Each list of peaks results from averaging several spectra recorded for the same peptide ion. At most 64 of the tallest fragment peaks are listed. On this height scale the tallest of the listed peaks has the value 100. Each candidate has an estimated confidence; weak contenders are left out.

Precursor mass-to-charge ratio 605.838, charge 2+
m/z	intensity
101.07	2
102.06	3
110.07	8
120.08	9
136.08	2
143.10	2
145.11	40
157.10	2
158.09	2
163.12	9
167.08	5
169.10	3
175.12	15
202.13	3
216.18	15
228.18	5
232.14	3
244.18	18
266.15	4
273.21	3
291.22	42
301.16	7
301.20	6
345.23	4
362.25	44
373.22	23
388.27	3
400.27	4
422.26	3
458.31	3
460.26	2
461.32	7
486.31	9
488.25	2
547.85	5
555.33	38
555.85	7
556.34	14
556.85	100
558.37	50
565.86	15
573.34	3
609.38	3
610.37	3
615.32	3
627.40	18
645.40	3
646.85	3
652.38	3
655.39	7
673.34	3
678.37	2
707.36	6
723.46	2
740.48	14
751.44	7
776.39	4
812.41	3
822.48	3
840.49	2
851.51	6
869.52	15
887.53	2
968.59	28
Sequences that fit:
#1 [+144.1021]-VELS[+79.9663]PVAK[+144.1021] (prob. 99%)
Modified residues: an iTRAQ 4-plex tag on the N-terminus, phosphorylation on S4 and an iTRAQ 4-plex tag on K8 | Intensity explained: 68% | Cleavages seen: 7 of 7 | Residues whose order the peaks leave open: none
Assigned peaks: 291.22 y1, 362.25 y2, 461.32 y3, 558.37 y4, 244.18 b1, 373.22 b2, 486.31 b3, 273.21 y1-18, 627.40 y5-98, 707.36 y5-18, 740.48 y6-98, 869.52 y7-98, 555.33 b4-98, 652.38 b5-98, 751.44 b6-98, 822.48 b7-98, 216.18 a1, 345.23 a2, 458.31 a3, 556.85 parent-98(2+), 102.06 imm. E, 145.11 whole tag

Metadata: Sampled organism(s): Mus musculus. Fragmentation was carried out by HCD.